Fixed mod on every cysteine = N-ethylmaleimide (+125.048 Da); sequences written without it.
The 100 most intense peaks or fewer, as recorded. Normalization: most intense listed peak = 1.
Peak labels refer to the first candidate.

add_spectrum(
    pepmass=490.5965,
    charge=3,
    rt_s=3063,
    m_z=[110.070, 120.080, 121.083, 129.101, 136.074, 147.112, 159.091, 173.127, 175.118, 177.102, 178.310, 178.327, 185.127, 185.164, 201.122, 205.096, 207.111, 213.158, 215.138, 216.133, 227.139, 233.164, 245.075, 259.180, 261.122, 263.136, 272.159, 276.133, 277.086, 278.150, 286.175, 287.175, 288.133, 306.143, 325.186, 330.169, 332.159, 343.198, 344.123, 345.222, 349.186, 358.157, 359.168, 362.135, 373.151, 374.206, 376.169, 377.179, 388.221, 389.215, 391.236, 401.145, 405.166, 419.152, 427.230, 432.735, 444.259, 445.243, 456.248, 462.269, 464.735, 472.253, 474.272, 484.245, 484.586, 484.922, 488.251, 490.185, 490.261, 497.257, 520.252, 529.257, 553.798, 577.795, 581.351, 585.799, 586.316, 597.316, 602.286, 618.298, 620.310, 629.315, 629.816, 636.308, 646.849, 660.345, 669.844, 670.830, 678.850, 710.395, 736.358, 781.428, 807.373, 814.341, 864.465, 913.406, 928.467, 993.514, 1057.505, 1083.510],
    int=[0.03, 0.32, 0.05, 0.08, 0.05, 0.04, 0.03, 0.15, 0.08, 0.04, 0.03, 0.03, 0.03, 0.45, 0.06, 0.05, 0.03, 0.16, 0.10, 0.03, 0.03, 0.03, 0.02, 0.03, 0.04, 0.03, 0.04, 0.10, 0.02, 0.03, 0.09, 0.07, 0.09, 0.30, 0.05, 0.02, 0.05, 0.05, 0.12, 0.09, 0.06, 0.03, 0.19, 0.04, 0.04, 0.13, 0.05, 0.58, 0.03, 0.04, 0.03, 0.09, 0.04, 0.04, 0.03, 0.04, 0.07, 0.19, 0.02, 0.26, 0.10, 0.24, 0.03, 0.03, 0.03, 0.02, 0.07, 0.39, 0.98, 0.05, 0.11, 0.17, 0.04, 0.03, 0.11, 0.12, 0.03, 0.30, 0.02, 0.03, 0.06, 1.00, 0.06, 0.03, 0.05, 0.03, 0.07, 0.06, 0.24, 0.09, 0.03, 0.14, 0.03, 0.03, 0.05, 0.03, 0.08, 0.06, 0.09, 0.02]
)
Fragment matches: immonium H = 110.070 | y1 = 175.118 | a2 = 185.164 | b2 = 213.158 | y3 = 345.222 | y8-CH4SO^2 = 432.735 | y8^2 = 464.735 | precursor-H2O^3 = 484.586 | precursor-H2O^3+i = 484.922 | y9-CH4SO^2 = 497.257 | y9-H2O^2 = 520.252 | y9^2 = 529.257 | y10-CH4SO^2 = 553.798 | y5 = 581.351 | y10^2 = 585.799 | y11-CH4SO^2 = 597.316 | y11-H2O^2 = 620.310 | y11^2 = 629.315 | y11^2+i = 629.816 | y12-CH4SO^2 = 646.849 | y12-H2O^2 = 669.844 | y12^2 = 678.850 | y6 = 710.395 | y7 = 781.428 | y8-CH4SO = 864.465 | y8 = 928.467 | y9-CH4SO = 993.514 | y9 = 1057.505
Best match: IVSLEM(ox)AEHVGIR - secure, 99%
Elemental formula: C63H108N18O20S
Theoretical neutral mass: 1468.7708 Da
Precursor mass error: -2.1 ppm
Share of listed intensity explained: 38%
Measured neutral mass: 1468.768 Da

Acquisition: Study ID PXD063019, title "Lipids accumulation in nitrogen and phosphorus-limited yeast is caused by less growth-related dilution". Species in the dataset: Yarrowia lipolytica and Rhodotorula toruloides. Sample conditions: strain: IFO0880; material: cells; method: label-free data-dependent acquisition, Orbitrap Fusion Lumos. The sample was digested using trypsin. Fragmentation by HCD.